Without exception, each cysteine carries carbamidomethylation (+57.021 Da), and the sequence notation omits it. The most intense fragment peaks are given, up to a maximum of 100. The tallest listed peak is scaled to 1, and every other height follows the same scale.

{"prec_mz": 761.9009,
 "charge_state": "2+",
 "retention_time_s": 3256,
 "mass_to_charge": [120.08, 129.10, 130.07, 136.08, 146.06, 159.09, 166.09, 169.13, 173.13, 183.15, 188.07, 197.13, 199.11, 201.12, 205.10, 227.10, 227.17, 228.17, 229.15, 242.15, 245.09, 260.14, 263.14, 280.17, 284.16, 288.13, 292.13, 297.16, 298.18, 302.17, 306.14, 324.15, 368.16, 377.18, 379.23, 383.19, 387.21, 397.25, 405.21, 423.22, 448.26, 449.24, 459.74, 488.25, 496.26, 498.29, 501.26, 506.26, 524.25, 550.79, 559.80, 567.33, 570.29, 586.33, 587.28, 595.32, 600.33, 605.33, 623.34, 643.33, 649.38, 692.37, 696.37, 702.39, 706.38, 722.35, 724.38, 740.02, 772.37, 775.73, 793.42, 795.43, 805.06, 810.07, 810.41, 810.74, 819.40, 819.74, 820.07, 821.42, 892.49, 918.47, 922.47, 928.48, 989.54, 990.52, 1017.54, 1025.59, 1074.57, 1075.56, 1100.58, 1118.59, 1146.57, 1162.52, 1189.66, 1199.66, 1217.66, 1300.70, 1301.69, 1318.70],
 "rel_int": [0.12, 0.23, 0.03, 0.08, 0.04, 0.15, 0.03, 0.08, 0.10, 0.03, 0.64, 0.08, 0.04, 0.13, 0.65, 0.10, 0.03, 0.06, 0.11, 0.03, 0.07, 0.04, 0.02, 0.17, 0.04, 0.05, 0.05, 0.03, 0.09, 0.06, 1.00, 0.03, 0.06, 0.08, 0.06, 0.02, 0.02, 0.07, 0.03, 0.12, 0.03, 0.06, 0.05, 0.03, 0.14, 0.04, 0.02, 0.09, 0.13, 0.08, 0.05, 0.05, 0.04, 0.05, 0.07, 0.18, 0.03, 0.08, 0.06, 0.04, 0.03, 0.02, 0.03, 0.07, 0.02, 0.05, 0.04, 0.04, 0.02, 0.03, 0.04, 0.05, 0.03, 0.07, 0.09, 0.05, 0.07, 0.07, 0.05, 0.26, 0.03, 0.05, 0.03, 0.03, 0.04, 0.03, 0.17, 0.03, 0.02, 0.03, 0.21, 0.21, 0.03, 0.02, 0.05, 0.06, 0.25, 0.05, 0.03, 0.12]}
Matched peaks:
* 205.10 = y1
* 306.14 = y2
* 405.21 = y3
* 506.26 = y4
* 605.33 = y5
* 702.39 = y6
* 928.48 = y8
* 1075.56 = y9
* 228.17 = b2
* 448.26 = b4
* 595.32 = b5
* 692.37 = b6
* 821.42 = b7
* 918.47 = b8
* 459.74 = b8²⁺
* 1017.54 = b9
* 1118.59 = b10
* 559.80 = b10²⁺
* 1217.66 = b11
* 1318.70 = b12
* 288.13 = y2-H2O
* 387.21 = y3-H2O
* 488.25 = y4-H2O
* 1100.58 = b10-H2O
* 550.79 = b10-H2O²⁺
* 600.33 = b11-H2O²⁺
* 1300.70 = b12-H2O
* 1301.69 = b12-NH3
* 567.33 = a5
* 793.42 = a7
* 989.54 = a9
* 1189.66 = a11
* 169.13 = int PV-CO
* 173.13 = int VT-CO
* 197.13 = int PV
* 199.11 = int PE-CO
* 201.12 = int VT
* 227.10 = int PE
* 280.17 = int PVT-H2O
* 284.16 = int TVT-H2O
* 298.18 = int PVT
* 302.17 = int TVT
* 324.15 = int PEP
* 368.16 = int GYF
* 397.25 = int PVTV
* 423.22 = int PEPV
* 496.26 = int KGYF
* 498.29 = int PVTVT
* 623.34 = int PEPVTV
* 120.08 = Imm-F
* 136.08 = Imm-Y
* 159.09 = Imm-W
Peptide call: VKGYFPEPVTVTW
Confidence: secure, 99%
Not ruled out: none in contention
Modifications: none; Calculated mass: 1521.7868 Da; Precursor error: +0.3 ppm; Intensity explained: 67%; Bond coverage: 10 of 12; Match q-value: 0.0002; Measured neutral mass: 1521.787 Da

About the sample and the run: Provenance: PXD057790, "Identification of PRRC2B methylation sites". The analysed material came from Homo sapiens. The sample: strain: HEK 293T; extract: chymotrypsin digest. Peptides were generated by digestion with chymotrypsin. Instrument: Q Exactive, HCD.